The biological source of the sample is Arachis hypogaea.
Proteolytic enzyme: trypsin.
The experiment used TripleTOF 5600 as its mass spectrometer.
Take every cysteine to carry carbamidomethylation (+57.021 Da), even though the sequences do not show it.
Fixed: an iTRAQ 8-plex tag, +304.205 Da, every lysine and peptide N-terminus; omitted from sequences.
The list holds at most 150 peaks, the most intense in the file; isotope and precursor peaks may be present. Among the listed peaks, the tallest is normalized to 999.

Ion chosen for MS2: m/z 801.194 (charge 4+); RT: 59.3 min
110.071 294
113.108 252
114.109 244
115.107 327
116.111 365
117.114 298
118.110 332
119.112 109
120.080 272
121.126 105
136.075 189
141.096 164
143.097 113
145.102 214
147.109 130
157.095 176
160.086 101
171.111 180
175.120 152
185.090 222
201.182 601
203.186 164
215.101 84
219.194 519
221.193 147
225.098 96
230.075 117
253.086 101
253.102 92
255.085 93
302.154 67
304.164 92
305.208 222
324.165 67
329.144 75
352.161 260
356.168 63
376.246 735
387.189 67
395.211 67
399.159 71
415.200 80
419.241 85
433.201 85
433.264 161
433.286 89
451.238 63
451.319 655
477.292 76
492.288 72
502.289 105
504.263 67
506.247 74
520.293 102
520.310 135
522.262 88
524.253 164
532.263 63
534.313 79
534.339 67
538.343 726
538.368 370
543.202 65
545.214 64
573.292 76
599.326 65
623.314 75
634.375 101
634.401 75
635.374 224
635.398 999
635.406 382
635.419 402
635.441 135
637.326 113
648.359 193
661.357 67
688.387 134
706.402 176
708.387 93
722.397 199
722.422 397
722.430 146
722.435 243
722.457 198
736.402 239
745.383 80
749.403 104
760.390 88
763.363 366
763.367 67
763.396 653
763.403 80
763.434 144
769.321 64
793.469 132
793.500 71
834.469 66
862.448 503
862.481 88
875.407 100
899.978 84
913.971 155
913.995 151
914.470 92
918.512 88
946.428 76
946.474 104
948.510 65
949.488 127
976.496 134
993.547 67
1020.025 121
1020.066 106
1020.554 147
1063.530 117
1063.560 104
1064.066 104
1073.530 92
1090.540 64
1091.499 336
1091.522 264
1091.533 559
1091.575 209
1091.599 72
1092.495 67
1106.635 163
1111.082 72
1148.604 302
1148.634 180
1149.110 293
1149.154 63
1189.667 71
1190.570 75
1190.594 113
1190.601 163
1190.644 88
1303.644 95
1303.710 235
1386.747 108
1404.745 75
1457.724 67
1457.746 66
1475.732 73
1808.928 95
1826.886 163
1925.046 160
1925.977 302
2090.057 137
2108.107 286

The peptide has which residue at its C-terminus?
That is lysine (K).

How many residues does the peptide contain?
It has 26 residues.

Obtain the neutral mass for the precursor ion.
3200.747 Da, calculated as (m/z − 1.00728) × 4.

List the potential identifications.
AGSQDVNDVLTAVDHVISLGLASPSK [confident]

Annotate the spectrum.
{"376.25": "b1", "538.34": "y2", "451.32": "y1", "763.40": "b5", "862.45": "b6", "635.41": "y3", "116.11": "reporter", "118.11": "reporter", "115.11": "reporter", "1925.98": "b16", "1148.60": "b20++", "117.11": "reporter", "110.07": "imm(H)", "1149.11": "b20++ iso1", "2108.11": "b18-H2O", "1091.52": "b8", "352.16": "internal-VDH", "113.11": "reporter", "114.11": "reporter", "722.44": "y4", "648.36": "b4", "1826.89": "b15", "433.26": "b2", "913.97": "b15++", "520.31": "b3", "976.50": "b7", "793.47": "y5", "1020.03": "b17++", "1063.53": "a8", "1190.59": "b9", "119.11": "reporter", "502.29": "b3-H2O", "1064.07": "b18++ iso1", "1063.56": "b18++", "1808.93": "b15-H2O", "914.47": "b15++ iso1", "1073.53": "b8-H2O", "745.38": "b5-H2O", "329.14": "internal-DVN", "1404.75": "b11", "1475.73": "b12", "1111.08": "b19-H2O++", "387.19": "internal-TAVD", "1457.75": "b12-H2O"}